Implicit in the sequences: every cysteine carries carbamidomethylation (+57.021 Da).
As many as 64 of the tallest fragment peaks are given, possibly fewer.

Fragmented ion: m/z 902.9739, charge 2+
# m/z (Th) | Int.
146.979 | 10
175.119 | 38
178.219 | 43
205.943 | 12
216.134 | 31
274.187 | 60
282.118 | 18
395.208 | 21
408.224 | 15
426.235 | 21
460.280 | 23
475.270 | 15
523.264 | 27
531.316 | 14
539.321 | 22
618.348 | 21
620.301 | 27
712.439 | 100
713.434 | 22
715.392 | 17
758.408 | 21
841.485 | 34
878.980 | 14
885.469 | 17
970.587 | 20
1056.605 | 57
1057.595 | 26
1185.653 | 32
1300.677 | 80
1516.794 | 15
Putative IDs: {"AAFSKDESKEPIVEVR": "99%"}
Modified residues: none
Formula: C79H129N21O27
Monoisotopic mass: 1803.9367 Da
Precursor error: -1.9 ppm
Bonds covered: 8 of 15
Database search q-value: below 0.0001
Species: Homo sapiens
Precursor neutral mass: 1803.933 Da
Residues whose order the peaks leave open: A1-F3, S4-K5, S8-K9, P11-E14
Annotated peaks:
  175.119 y1+
  216.134 internal-SK
  274.187 y2+
  620.301 b6+
  712.439 y6+
  758.408 y13++
  841.485 y7+
  1056.605 y9+
  1185.653 y10+
  1300.677 y11+

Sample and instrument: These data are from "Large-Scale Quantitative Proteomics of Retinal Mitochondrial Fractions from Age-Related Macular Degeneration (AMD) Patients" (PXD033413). The origin of the sample is Homo sapiens. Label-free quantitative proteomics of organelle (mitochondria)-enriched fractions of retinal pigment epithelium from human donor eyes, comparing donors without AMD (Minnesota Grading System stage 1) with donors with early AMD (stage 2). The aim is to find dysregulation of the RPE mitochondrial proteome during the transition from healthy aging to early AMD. Recorded for this sample: material: retinal pigment epithelium, organelle-enriched fraction; clinical group: no AMD (Minnesota Grading System stage 1). Proteolytic enzyme: trypsin. For these measurements the instrument was Orbitrap Fusion Lumos.